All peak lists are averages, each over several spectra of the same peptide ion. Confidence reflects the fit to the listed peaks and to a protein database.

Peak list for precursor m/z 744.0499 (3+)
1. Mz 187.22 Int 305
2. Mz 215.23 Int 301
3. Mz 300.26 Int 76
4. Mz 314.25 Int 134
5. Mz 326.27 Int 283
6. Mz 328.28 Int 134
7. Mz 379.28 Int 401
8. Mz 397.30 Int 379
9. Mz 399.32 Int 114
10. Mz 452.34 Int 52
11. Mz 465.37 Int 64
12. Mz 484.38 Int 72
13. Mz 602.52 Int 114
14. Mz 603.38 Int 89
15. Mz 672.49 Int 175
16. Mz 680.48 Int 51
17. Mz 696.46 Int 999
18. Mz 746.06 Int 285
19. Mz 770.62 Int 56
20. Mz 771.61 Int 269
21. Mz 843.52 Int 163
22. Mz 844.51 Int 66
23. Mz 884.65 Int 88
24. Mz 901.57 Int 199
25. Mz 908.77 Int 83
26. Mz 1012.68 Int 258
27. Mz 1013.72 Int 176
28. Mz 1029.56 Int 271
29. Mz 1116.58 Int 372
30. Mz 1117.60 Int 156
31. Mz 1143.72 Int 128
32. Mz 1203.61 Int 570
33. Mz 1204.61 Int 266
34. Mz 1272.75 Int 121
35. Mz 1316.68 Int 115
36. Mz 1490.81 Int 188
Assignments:
300.26,y5++
314.25,b3
397.30,b4-H2O
602.52,y11++
696.46,y6
746.06,y14++
843.52,y7
844.51,y7 13C
908.77,y17++
1029.56,y9
1116.58,y10
1117.60,y10 13C
1203.61,y11
1204.61,y11 13C
1316.68,y12
1490.81,y14
Interpretation: EALTLLVSSLSSEGFPSHAER - near certain
Share of listed intensity explained: 56%

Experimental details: Source species: Zea mays. Peptide fragmentation: HCD. Fragment tolerance: 0.5 m/z.